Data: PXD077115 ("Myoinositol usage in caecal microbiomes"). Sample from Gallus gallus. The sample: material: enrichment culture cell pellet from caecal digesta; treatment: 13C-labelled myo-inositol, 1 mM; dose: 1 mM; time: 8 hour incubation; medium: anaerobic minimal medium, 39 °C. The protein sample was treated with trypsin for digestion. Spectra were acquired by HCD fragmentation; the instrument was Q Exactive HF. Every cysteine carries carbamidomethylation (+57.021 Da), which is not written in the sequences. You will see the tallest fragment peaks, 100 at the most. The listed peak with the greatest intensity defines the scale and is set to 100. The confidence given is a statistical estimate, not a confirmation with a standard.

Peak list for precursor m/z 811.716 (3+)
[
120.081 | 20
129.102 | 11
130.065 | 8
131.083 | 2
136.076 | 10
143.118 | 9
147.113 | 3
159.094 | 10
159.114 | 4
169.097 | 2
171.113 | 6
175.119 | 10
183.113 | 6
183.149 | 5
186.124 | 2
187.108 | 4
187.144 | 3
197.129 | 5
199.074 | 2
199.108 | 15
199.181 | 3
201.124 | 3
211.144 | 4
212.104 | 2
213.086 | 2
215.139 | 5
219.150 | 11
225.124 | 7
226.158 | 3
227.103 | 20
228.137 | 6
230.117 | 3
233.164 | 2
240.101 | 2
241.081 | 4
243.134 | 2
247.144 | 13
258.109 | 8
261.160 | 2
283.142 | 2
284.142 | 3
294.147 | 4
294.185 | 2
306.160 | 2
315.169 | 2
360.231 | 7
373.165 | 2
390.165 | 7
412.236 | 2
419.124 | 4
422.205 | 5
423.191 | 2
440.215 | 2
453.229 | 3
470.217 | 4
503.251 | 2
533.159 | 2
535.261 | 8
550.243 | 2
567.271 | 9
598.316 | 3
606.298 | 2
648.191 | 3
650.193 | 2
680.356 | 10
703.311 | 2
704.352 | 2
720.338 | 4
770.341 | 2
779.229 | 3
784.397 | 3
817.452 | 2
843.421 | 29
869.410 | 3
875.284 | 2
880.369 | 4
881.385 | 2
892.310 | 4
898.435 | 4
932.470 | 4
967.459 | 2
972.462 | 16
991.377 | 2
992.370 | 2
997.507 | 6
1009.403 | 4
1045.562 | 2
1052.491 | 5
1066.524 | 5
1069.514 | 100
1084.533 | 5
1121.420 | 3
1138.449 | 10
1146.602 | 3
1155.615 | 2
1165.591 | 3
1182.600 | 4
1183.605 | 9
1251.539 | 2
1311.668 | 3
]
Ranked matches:
1. VFIMDNCEELIPEYLNFMR, probability 0.99
PTMs: only the fixed ones
Chemical formula: C109H165N25O32S3
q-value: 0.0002
Residues whose order the peaks leave open: V1-F2, M4-D5
What each peak is:
y8	1069.514
y6	843.421
immonium F	120.081
int PE	227.103
y7	972.462
int PE-CO	199.108
b2	247.144
a2	219.150
y1	175.119
immonium Y	136.076
y5	680.356
b9	1138.449
y4	567.271
y8++	535.261
int PEY	390.165
int EL-H2O	225.124
b3	360.231
int LN	228.137
int IP-CO	183.149
y8-NH3	1052.491
int EL-CO	215.139
b8	1009.403
int IP	211.144
y9	1182.600
b7	880.369
b6	720.338
int CEE	419.124
y4++	284.142
b9-NH3	1121.420
y3	453.229
int EL	243.134
y11-NH3++	704.352
y4-NH3	550.243
b6-NH3	703.311
int FI	261.160
int IPEY	503.251
y2	306.160
int FI-CO	233.164
b5	606.298
b10	1251.539